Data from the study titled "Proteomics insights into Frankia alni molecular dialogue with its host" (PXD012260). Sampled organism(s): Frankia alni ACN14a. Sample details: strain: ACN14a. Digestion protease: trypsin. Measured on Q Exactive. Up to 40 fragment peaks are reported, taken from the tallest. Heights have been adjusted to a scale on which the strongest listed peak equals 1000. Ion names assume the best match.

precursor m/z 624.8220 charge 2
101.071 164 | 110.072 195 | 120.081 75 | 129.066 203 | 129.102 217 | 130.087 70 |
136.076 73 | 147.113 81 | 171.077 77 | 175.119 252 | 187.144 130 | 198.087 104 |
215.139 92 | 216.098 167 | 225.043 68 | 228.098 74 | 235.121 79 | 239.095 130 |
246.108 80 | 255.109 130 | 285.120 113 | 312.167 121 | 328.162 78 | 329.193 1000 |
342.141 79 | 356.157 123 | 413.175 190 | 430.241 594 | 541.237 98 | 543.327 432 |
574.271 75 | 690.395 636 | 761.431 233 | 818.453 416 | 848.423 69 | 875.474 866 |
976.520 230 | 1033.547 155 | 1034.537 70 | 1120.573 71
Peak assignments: 101.071: a2+, 120.081: immonium F, 129.066: b2+, 175.119: y1+, 187.144: internal-LT-CO, 198.087: b3-H2O+, 215.139: internal-LT, 216.098: b3+, 228.098: internal-SGT-H2O, 246.108: internal-SGT, 255.109: b4-H2O+, 312.167: y3-NH3+, 329.193: y3+, 356.157: b5-H2O+, 413.175: b6-H2O+, 430.241: y4+, 541.237: b8-H2O+, 543.327: y5+, 690.395: y6+, 761.431: y7+, 818.453: y8+, 875.474: y9+, 976.520: y10+, 1033.547: y11+, 1120.573: y12+
Best match: GASGTGGAFLTPGR (confidence 0.99)
Modified residues: none; Molecular formula: C53H85N17O18; Mass error: +2.9 ppm; Matched intensity: 82%; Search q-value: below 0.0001; Protein match: 4-alpha-glucanotransferase (malQ, Q0RPM8); Taxon: Frankia alni